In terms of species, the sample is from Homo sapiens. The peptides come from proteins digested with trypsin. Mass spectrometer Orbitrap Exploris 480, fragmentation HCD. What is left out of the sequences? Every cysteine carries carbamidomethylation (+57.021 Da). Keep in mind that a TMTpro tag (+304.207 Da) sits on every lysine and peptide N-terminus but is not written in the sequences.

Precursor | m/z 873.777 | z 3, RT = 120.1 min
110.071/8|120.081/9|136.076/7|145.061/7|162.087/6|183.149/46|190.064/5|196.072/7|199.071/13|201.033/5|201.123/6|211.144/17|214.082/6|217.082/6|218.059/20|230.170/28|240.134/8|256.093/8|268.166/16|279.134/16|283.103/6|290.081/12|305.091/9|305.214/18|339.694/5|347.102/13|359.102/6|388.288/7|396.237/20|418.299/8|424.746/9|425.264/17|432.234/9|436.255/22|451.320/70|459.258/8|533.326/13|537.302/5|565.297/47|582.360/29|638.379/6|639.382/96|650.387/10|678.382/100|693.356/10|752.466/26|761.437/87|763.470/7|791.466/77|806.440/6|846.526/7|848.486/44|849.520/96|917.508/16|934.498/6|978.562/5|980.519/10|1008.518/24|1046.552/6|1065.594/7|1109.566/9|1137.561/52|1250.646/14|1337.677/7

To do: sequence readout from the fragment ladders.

For the precursor at m/z 873.777 in charge state 3+, the neutral mass is 2618.309 Da.

y ions in order from the C-terminus, measured from water plus a proton (19.018):
y1 451.320: +432.302 = K(+304.21)
y2 582.360: +131.040 = M
y3 639.382: +57.022 = G
y4 752.466: +113.084 = L/I
y5 849.520: +97.054 = P
y6 978.562: +129.042 = E
y7 1065.594: +87.032 = S
Going from the last y ion to the whole peptide (MH+): 1553.72 = an unread stretch

b ladder as read from the N-terminus, with a proton (1.007) as the base:
b1 436.255: +435.248 = M with the terminal +304.21
b2 565.297: +129.042 = E
b3 678.382: +113.085 = L/I
b4 791.466: +113.084 = L/I
b5 848.486: +57.020 = G
b6 1008.518: +160.032 = C(+57.02)
b7 1137.561: +129.043 = E
b8 1250.646: +113.085 = L/I
b9 1337.677: +87.031 = S

From b 1337.677, y 1065.594 and the neutral mass: 217.05 = a gap that could be C(+57.02) + G

Combined: MELLGCELS<gap 217.05>SEPLGMK. These steps give only the mass of each gap. L is written for L/I.

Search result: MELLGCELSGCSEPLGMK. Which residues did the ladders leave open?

The gap of 217.05 is GC(+57.02), calculated 217.052.
The peptide's calculated mass is 2618.307 Da.

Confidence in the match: 0.99
Peak labels:
* 145.06 = internal SG
* 183.15 = internal PL-CO
* 190.06 = internal GC-CO
* 199.07 = internal SE-H2O
* 201.12 = internal LS
* 211.14 = internal PL
* 217.08 = internal SE
* 218.06 = internal GC
* 268.17 = internal PLG
* 290.08 = internal CE
* 305.09 = internal SGC
* 305.21 = cleaved tag
* 347.10 = internal GCE
* 425.26 = y5++
* 436.26 = b1+
* 451.32 = y1+
* 537.30 = a2+
* 565.30 = b2+
* 582.36 = y2+
* 639.38 = y3+
* 650.39 = a3+
* 678.38 = b3+
* 752.47 = y4+
* 763.47 = a4+
* 791.47 = b4+
* 848.49 = b5+
* 849.52 = y5+
* 978.56 = y6+
* 980.52 = a6+
* 1008.52 = b6+
* 1065.59 = y7+
* 1109.57 = a7+
* 1137.56 = b7+
* 1250.65 = b8+
* 1337.68 = b9+